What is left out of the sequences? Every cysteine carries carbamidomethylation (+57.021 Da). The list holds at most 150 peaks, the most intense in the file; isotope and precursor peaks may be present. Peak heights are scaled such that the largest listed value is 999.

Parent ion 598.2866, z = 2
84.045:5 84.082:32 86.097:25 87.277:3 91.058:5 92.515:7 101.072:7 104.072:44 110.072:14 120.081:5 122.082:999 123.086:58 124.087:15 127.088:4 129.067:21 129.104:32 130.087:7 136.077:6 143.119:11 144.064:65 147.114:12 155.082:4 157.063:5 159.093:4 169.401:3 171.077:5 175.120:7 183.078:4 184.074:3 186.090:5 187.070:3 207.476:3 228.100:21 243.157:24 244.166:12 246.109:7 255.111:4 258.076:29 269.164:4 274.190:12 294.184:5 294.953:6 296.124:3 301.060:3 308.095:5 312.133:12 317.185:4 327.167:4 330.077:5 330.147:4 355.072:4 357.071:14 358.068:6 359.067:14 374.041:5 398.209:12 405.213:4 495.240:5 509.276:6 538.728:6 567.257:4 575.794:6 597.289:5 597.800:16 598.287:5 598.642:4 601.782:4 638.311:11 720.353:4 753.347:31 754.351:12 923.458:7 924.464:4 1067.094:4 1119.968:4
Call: AGGSGIDESQFK
Assignment confidence: 90%
Molecular formula: C50H78N14O20; Calculated monoisotopic mass: 1194.5517 Da; Intensity explained: 14%; Bonds covered: 9 of 11; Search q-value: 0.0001; Taxon: Ixodes scapularis; Neutral mass: 1194.559 Da; Order not fixed by the main ion series: A1-G2, S9-Q10
Ions assigned:
84.082  K-NH3 immonium
129.104  y1-H2O
753.347  y6
86.097  L/I immonium
129.067  b2
754.351  y6 13C
312.133  b5-H2O
147.114  y1
638.311  y5
101.072  a2
130.087  y1-NH3
923.458  y8
509.276  y4
598.287  precursor++
84.045  E-H2O immonium
294.184  y2
186.090  b3
120.081  F immonium
924.464  y8 13C
330.147  b5
405.213  y3-NH3
255.111  b4-H2O

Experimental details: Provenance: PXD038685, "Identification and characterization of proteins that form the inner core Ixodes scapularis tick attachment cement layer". Organisms in this study: Ixodes scapularis and Oryctolagus cuniculus. Recorded for this sample: extract: urea protein extract, trypsin digest. The protease used was trypsin. Instrument = Q Exactive HF.